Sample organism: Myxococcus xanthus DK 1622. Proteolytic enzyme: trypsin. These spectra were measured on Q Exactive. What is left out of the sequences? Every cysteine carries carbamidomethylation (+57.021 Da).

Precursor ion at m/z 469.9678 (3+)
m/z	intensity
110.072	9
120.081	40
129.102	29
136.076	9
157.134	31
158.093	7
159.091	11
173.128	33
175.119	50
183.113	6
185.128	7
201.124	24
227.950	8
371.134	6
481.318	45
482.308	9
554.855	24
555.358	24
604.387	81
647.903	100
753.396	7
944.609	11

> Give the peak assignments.
immonium F at 120.08, y_1-NH3 at 158.09, a_2 at 173.13, y_1 at 175.12, b_2-H2O at 183.11, b_2 at 201.12, y_8++ at 481.32, y_4 at 482.31, y_9++ at 554.86, y_9++ M+1 at 555.36, y_10++ at 604.39, y_11++ at 647.90, y_8-NH3 at 944.61

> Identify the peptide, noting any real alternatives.
LSVFPLRLPPLR - very strong

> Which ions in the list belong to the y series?
y1, y4, y8, y9, y10 and y11.

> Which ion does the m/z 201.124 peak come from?
The peak at m/z 201.124 is the ion b_2, which here means the first 2 residues (LS), charge 1+.

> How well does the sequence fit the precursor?
The mass error is +3.8 ppm, as the calculated m/z is 469.9660.